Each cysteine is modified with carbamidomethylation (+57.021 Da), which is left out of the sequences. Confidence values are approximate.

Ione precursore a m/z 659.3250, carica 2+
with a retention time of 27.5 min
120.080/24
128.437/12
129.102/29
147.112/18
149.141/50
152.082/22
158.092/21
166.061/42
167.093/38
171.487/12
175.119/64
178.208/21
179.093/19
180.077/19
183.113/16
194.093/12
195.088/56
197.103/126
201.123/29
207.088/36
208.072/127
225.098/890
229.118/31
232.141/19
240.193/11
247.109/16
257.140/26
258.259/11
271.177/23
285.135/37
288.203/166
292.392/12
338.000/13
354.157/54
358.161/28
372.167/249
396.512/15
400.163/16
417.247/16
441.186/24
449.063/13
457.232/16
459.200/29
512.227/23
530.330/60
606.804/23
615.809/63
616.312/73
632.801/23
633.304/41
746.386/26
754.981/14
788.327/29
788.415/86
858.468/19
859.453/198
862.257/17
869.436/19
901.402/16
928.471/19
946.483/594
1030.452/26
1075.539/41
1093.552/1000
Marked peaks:
y9: 1093.552
b2: 225.098
y8: 946.483
b3: 372.167
y7: 859.453
y2: 288.203
a2: 197.103
y6: 788.415
y10(2+) isotope: 616.312
y1: 175.119
y10(2+): 615.809
y4: 530.330
b3-H2O: 354.157
y9-H2O: 1075.539
internal HF: 285.135
b2-H2O: 207.088
b7: 788.327
b4: 459.200
b9: 1030.452
internal HF-CO: 257.140
Imm-F: 120.080
b4-H2O: 441.186
b5-H2O: 512.227
y10-H2O(2+): 606.804
y2-NH3: 271.177
y1-NH3: 158.092
y8-H2O: 928.471
y3: 417.247
b8: 901.402
Top candidate: SHFSAEEIEIR
Confidence in the match: 99%
Bonds covered: 9 of 10
Source protein: Mandelate racemase/muconate lactonizing enzyme, C-terminal domain protein (Fjoh_2788, A5FG57)
Protein positions: 167-177
Measured neutral mass: 1316.635 Da
Order taken from the database: none
Probably co-isolated: IDEVLANNAVEK, 2+, precursor 657.85. Ions: y1 147.112, b2 229.118, b3 358.161, b4 457.232, y8 858.468, b8 869.436

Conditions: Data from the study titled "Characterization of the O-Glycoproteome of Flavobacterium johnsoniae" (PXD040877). organism=Flavobacterium johnsoniae UW101. Digestion protease: trypsin. The instrument in this experiment was Orbitrap Fusion Lumos.